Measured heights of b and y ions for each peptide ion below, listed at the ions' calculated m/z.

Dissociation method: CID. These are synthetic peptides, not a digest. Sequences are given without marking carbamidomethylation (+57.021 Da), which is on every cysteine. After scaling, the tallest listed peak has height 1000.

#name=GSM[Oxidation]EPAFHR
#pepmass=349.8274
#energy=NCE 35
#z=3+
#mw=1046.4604
- 145.061/123 <b2>
- 156.593/8 <y2²⁺>
- 175.119/77 <y1>
- 230.127/72 <y3²⁺>
- 292.096/30 <b3>
- 312.178/109 <y2>
- 314.172/268 <y5²⁺>
- 378.693/97 <y6²⁺>
- 421.139/46 <b4>
- 437.182/23 <b8²⁺>
- 452.211/1000 <y7²⁺>
- 459.246/114 <y3>
- 518.192/20 <b5>
- 530.283/14 <y4>
- 589.229/16 <b6>
- 627.336/59 <y5>
- 736.297/1 <b7>
- 756.379/1 <y6>

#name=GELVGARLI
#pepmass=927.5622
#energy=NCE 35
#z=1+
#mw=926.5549
- 300.155/32 <b3>
- 399.224/28 <b4>
- 401.287/17 <y3>
- 456.245/13 <b5>
- 472.324/16 <y4>
- 527.282/25 <b6>
- 529.346/34 <y5>
- 628.414/83 <y6>
- 683.383/396 <b7>
- 741.498/1000 <y7>
- 796.468/132 <b8>
- 870.541/10 <y8>

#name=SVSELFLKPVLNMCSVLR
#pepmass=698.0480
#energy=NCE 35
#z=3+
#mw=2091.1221
- 274.140/14 <b3>
- 288.203/53 <y2>
- 317.671/41 <y5²⁺>
- 383.191/62 <y6²⁺>
- 387.271/43 <y3>
- 403.182/74 <b4>
- 440.212/125 <y7²⁺>
- 452.761/44 <b8²⁺>
- 474.303/173 <y4>
- 496.754/98 <y8²⁺>
- 501.287/21 <b9²⁺>
- 516.266/135 <b5>
- 546.289/42 <y9²⁺>
- 550.821/35 <b10²⁺>
- 594.815/722 <y10²⁺>
- 607.363/149 <b11²⁺>
- 634.334/426 <y5>
- 658.862/708 <y11²⁺>
- 663.335/168 <b6>
- 664.385/204 <b12²⁺>
- 715.405/475 <y12²⁺>
- 729.905/206 <b13²⁺>
- 765.375/414 <y6>
- 776.419/191 <b7>
- 788.939/1000 <y13²⁺>
- 809.920/52 <b14²⁺>
- 845.481/401 <y14²⁺>
- 853.436/23 <b15²⁺>
- 879.418/207 <y7>
- 902.970/21 <b16²⁺>
- 904.514/284 <b8>
- 910.002/72 <y15²⁺>
- 953.518/992 <y16²⁺>
- 992.502/50 <y8>
- 1001.567/18 <b9>
- 1091.570/14 <y9>
- 1100.635/74 <b10>
- 1188.623/73 <y10>
- 1213.719/70 <b11>
- 1327.762/21 <b12>
- 1458.802/1 <b13>

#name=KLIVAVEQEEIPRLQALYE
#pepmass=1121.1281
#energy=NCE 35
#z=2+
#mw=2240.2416
- 355.270/8 <b3>
- 424.208/2 <y3>
- 454.339/23 <b4>
- 495.245/12 <y4>
- 525.376/36 <b5>
- 570.319/3 <b10²⁺>
- 616.338/5 <y10²⁺>
- 623.304/13 <y5>
- 624.444/71 <b6>
- 675.387/3 <b12²⁺>
- 736.388/8 <y6>
- 753.438/72 <b13²⁺>
- 753.487/72 <b7>
- 809.980/26 <b14²⁺>
- 874.009/82 <b15²⁺>
- 881.545/54 <b8>
- 892.489/31 <y7>
- 894.462/8 <y15²⁺>
- 909.528/80 <b16²⁺>
- 943.997/7 <y16²⁺>
- 966.070/332 <b17²⁺>
- 989.541/1000 <y8>
- 1000.539/8 <y17²⁺>
- 1010.588/81 <b9>
- 1047.602/386 <b18²⁺>
- 1102.625/171 <y9>
- 1139.631/119 <b10>
- 1231.668/84 <y10>
- 1252.715/670 <b11>
- 1349.767/23 <b12>
- 1360.711/78 <y11>
- 1488.769/73 <y12>
- 1505.869/27 <b13>
- 1617.812/115 <y13>
- 1618.953/93 <b14>
- 1716.880/57 <y14>
- 1747.011/19 <b15>
- 1787.917/65 <y15>
- 1818.048/5 <b16>
- 1886.986/21 <y16>
- 1931.132/2 <b17>
- 2000.070/5 <y17>